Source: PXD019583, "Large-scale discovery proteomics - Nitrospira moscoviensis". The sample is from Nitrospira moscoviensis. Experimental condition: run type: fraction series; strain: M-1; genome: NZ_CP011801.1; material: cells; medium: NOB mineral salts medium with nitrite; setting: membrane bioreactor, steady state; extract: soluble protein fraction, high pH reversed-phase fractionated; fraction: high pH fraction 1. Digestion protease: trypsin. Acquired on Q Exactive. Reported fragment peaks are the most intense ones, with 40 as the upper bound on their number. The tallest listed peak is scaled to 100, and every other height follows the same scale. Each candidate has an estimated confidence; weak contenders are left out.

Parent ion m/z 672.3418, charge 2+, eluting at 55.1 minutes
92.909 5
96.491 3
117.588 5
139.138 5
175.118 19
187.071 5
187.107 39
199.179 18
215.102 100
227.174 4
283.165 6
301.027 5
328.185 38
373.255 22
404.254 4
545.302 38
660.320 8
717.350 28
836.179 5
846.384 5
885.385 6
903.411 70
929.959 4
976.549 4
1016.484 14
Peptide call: DVLIGEGN[Deamidated]GDVVR
Posterior probability: 99%
PTMs: deamidation on N8
Molecular formula: C56H94N16O22
Precursor error: -2.8 ppm
Intensity explained: 89%
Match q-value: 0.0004
Protein: Putative Heavy metal efflux system, membrane fusion protein (NITMOv2_2615, A0A0K2GDK0)
Labelled peaks:
| m/z | ion |
|---|---|
| 175.12 | y1 |
| 187.07 | internal GE |
| 187.11 | a2 |
| 199.18 | internal LI-CO |
| 215.10 | b2 |
| 227.17 | internal LI |
| 328.19 | b3 |
| 373.26 | y3 |
| 545.30 | y5 |
| 660.32 | y6 |
| 717.35 | y7 |
| 846.38 | y8 |
| 903.41 | y9 |
| 1016.48 | y10 |